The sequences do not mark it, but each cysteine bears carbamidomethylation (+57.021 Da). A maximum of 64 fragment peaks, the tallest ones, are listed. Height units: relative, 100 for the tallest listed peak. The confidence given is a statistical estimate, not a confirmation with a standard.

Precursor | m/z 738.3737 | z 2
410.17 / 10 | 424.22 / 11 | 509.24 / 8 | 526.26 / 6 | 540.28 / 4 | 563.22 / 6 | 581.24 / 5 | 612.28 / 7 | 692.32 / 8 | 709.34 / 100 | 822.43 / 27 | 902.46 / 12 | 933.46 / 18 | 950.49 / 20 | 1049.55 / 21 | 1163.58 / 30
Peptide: NPTNVQLPGMYNK
P(correct): 99%
Alternative assignments: n/a
Modified residues: none | Formula: C64H102N18O20S | Monoisotopic mass: 1474.7238 Da | Bond coverage: 7 of 12 | Measured neutral mass: 1474.733 Da | Peptide ends: one end was not made by the enzyme
Matched peaks:
mz,ion
410.17,b4-NH3
424.22,y3
509.24,b5-NH3
526.26,b5
540.28,int PTNVQ
612.28,y5
692.32,y6-NH3
709.34,y6
822.43,y7
933.46,y8-NH3
950.49,y8
1049.55,y9
1163.58,y10

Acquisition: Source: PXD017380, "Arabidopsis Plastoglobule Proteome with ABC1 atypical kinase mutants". The sample derives from Arabidopsis thaliana. The sample: strain: Col-0; time: 2.5 weeks growth; medium: soil, 16 hour photoperiod. The protease here was trypsin. Instrument | Q Exactive.